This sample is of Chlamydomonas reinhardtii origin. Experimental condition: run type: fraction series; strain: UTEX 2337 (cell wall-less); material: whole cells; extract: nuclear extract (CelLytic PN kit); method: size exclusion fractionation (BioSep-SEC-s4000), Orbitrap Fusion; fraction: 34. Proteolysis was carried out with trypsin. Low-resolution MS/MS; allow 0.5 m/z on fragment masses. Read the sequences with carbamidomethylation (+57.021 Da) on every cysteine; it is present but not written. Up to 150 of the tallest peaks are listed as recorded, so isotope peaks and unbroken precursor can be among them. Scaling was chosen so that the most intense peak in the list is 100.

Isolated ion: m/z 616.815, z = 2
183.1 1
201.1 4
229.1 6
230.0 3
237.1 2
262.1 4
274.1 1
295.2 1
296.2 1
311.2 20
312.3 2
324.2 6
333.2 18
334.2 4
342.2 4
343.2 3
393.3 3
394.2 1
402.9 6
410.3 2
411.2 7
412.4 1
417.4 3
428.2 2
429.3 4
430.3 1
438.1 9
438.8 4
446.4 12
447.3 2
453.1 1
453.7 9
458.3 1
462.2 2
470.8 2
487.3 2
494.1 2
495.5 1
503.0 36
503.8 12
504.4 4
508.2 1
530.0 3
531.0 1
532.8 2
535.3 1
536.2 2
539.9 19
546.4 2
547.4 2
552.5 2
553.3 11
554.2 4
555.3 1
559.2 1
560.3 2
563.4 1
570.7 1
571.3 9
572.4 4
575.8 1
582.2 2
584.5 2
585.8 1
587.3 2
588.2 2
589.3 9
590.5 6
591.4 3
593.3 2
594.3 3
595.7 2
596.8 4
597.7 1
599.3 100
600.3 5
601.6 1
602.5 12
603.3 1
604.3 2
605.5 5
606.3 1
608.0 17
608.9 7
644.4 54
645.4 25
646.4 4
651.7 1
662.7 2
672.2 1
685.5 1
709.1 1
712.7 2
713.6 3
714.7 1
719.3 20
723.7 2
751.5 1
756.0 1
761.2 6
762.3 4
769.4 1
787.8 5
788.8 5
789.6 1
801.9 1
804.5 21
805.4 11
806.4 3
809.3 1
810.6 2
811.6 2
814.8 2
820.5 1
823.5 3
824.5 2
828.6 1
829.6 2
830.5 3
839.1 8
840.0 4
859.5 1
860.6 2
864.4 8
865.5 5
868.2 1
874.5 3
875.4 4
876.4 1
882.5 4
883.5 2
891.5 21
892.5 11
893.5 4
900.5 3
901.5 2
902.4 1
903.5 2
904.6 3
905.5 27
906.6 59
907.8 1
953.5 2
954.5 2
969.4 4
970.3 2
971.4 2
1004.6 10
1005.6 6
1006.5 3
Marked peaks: 201.1 = a2 | 229.1 = b2 | 262.1 = y2 | 324.2 = b3-H2O | 333.2 = y3 | 342.2 = b3 | 411.2 = b4-H2O | 412.4 = b4-H2O isotope | 446.4 = y4 or y8 2+ | 503.0 = y9 2+ | 571.3 = b5-H2O | 572.4 = b5-H2O isotope | 589.3 = b5 | 608.0 = precursor-H2O 2+ | 644.4 = y6 | 645.4 = y6 isotope | 804.5 = y7 | 805.4 = y7 isotope | 874.5 = y8-NH3 | 882.5 = b8-H2O | 883.5 = b8-H2O isotope | 891.5 = y8 | 892.5 = y8 isotope | 900.5 = b8 | 901.5 = b8 isotope | 953.5 = b9-H2O | 954.5 = b9-H2O isotope | 1004.6 = y9 | 1005.6 = y9 isotope
Putative IDs:
- EVLSCPTIASR, probability 99%
Backbone bonds with an ion: 6 of 10
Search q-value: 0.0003
Source protein: Protein pelota homolog (CHLRE_09g388615v5, A0A2K3DDX8)
Position in protein: 239-249
Protein's organism: Chlamydomonas reinhardtii
Stretches of unproven order: E1-V2, P6-I8, S10-R11